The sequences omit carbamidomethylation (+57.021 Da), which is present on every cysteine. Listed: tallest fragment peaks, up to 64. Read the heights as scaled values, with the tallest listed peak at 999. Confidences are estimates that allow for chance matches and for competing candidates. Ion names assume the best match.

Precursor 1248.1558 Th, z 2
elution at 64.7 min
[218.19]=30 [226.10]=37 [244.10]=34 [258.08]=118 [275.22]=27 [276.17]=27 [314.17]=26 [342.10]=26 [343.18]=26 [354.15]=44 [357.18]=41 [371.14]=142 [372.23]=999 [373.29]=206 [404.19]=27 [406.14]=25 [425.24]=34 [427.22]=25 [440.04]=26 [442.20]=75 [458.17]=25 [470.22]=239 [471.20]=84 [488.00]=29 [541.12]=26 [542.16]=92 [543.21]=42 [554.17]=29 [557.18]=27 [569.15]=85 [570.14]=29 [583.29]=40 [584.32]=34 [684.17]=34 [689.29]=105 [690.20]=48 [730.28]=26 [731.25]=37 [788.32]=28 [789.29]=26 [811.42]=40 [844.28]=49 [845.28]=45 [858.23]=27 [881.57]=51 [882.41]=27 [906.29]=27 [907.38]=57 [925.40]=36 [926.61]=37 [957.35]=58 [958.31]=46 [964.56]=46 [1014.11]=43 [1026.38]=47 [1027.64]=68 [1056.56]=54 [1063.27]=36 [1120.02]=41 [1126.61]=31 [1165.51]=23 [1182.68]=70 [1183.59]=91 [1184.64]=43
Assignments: y2 (218.19) | b3 (258.08) | y3 (275.22) | b4 (371.14) | y4 (372.23) | y4 iso1 (373.29) | a5 (442.20) | b5 (470.22) | b5 iso1 (471.20) | y6 (542.16) | y6 iso1 (543.21) | b6 (569.15) | b6 iso1 (570.14) | b7 (684.17) | y7 (689.29) | y7 iso1 (690.20) | y8 (788.32) | b8 (844.28) | y9-H2O (907.38) | y9 (925.40) | b9 (957.35) | y10 (1026.38) | b10 (1056.56) | y12-NH3 (1165.51) | y12 (1182.68)
Best candidate: GAELVVDCLVEQGVTHVFGIPGAK
Probability: 0.99
Next best: nothing close
Molecular formula: C111H179N29O34S
Calculated mass: 2494.2890 Da
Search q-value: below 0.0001
Source protein: Acetolactate synthase (alsS, Q04789)
Protein positions: 16-39
Stretches of unproven order: G1-E3, E11-Q12, G13-V14, G19-I20, A23-K24

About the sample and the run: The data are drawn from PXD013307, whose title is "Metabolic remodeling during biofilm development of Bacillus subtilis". The sample comes from Bacillus subtilis subsp. subtilis NCIB 3610 = ATCC 6051 = DSM 10. Sample conditions: strain: NCIB 3610; material: pellicle biofilm cells; time: 32 h. Digestion enzyme: trypsin. Fragmented by HCD. Fragment masses are of low resolution, good to about 0.5 m/z.